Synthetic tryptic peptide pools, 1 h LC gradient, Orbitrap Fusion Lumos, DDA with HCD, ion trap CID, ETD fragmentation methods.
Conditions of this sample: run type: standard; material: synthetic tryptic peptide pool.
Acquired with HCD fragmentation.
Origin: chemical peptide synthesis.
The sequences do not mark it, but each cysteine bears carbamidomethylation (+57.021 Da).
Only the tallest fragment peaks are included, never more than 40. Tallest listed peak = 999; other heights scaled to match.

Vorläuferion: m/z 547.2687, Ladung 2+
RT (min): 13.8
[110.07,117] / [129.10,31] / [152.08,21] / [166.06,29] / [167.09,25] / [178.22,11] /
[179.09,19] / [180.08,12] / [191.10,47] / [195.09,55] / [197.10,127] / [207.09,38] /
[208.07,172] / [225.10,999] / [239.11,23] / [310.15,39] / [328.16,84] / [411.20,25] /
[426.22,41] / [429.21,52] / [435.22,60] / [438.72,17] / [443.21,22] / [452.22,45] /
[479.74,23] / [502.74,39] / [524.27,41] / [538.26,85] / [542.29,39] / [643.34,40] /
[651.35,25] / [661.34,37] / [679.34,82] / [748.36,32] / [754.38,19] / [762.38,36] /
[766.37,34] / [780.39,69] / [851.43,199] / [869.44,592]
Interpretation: SHPETLTHTA
Conf.: very strong
Modified residues: none
Elemental formula: C46H72N14O17
Intensity explained: 82%
Bonds covered: 7 of 9
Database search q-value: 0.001
Interpreted peaks:
[110.07,117] H immonium / [129.10,31] ? / [152.08,21] ? / [166.06,29] ? / [167.09,25] ? / [178.22,11] ? /
[179.09,19] ? / [180.08,12] ? / [191.10,47] y2 / [195.09,55] ? / [197.10,127] a2 / [207.09,38] b2-H2O /
[208.07,172] ? / [225.10,999] b2 / [239.11,23] internal TH / [310.15,39] y3-H2O / [328.16,84] y3 / [411.20,25] y4-H2O /
[426.22,41] y8-H2O 2+ / [429.21,52] y4 / [435.22,60] y8 2+ / [438.72,17] ? / [443.21,22] b8-H2O 2+ / [452.22,45] b8 2+ /
[479.74,23] ? / [502.74,39] b9 2+ / [524.27,41] ? / [538.26,85] p-H2O 2+ / [542.29,39] y5 / [643.34,40] y6 /
[651.35,25] ? / [661.34,37] ? / [679.34,82] internal PETLTH / [748.36,32] b7-H2O / [754.38,19] y7-H2O / [762.38,36] ? /
[766.37,34] b7 / [780.39,69] ? / [851.43,199] y8-H2O / [869.44,592] y8